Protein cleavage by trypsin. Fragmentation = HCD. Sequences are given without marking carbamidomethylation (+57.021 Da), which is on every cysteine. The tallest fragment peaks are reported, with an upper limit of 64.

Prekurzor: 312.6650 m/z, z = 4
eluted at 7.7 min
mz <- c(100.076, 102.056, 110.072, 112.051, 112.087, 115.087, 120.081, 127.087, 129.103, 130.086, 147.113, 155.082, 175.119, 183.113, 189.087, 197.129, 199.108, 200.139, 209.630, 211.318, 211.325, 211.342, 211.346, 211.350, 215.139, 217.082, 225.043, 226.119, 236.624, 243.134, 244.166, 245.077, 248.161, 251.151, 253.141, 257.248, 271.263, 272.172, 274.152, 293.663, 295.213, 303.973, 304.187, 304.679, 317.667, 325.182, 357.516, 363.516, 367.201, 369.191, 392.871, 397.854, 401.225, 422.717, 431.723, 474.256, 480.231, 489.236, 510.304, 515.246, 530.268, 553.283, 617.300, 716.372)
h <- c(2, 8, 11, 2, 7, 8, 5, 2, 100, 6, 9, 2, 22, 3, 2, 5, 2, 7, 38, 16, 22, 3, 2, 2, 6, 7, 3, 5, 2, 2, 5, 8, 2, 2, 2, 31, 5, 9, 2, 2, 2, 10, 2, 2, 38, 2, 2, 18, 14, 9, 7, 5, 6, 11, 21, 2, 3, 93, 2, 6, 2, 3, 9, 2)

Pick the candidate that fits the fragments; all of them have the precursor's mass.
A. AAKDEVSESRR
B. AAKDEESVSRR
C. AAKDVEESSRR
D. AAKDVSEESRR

Best fit: A

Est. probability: 0.99
Assignments: imm E (102.056); imm R-NH3 (112.087); a2 (115.087); b3-H2O 2+ (127.087); y1 (175.119); internal-SE-CO (189.087); internal-AK (200.139); y3 2+ (209.630); internal-SE (217.082); internal-DE (245.077); y4 2+ (274.152); y5 2+ (317.667); y6 2+ (367.201); y9 3+ (369.191); y10 3+ (392.871); y3-NH3 (401.225); y7-H2O 2+ (422.717); y7 2+ (431.723); y8-H2O 2+ (480.231); y8 2+ (489.236); b5 (515.246); y4-NH3 (530.268); y9 2+ (553.283); y5-NH3 (617.300); y6-NH3 (716.372)